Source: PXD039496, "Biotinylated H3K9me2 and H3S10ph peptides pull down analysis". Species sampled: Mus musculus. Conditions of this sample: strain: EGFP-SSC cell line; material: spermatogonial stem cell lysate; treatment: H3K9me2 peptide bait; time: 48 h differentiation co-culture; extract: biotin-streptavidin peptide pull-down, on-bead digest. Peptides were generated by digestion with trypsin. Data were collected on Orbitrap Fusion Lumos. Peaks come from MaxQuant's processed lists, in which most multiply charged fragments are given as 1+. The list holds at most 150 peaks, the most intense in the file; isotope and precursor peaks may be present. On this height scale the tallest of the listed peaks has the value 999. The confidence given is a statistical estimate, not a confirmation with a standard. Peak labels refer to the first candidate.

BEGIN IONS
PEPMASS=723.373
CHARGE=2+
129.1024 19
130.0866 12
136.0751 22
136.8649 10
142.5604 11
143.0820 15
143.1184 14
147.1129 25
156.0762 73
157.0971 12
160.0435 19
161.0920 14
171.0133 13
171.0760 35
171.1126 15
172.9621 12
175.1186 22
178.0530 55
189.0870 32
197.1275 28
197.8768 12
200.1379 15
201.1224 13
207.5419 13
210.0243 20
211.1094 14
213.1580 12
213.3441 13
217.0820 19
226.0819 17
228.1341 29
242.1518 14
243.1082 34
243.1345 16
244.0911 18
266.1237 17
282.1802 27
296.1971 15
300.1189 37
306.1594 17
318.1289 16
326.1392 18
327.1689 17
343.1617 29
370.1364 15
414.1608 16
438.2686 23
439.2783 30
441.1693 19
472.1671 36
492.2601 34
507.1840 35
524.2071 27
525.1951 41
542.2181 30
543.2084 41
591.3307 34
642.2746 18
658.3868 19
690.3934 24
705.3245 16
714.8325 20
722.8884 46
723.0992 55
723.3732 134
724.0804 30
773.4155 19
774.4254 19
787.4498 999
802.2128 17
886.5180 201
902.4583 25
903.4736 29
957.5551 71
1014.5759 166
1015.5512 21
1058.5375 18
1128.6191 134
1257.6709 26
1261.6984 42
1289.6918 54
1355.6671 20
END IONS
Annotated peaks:
* 175.1186 = y1
* 306.1594 = y2
* 492.2601 = y4
* 591.3307 = y5
* 690.3934 = y6
* 787.4498 = y7
* 886.5180 = y8
* 957.5551 = y9
* 1014.5759 = y10
* 1128.6191 = y11
* 1257.6709 = y12
* 189.0870 = b2
* 318.1289 = b3
* 171.0760 = b2-H2O
* 300.1189 = b3-H2O
* 414.1608 = b4-H2O
* 472.1671 = b5-NH3
* 542.2181 = b6-H2O
* 543.2084 = b6-NH3
* 642.2746 = b7-NH3
* 161.0920 = a2
* 723.3732 = precursor++
* 143.1184 = internal-AV-CO
* 171.1126 = internal-AV
* 197.1275 = internal-VP
* 217.0820 = internal-SE
* 226.0819 = internal-EN-H2O
* 228.1341 = internal-GAV
* 243.1082 = internal-NGA
* 244.0911 = internal-EN
* 296.1971 = internal-VPV
Hits: {"TSENGAVPVVSVMR": "99%"}
Formula: C60H104N18O21S; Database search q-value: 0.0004; Protein: Exosome complex component CSL4 (Exosc1, Q9DAA6); Location: 44-57; Taxon: Mus musculus; Observed mass: 1444.731 Da; Order not fixed by the main ion series: T1-S2, S11-V12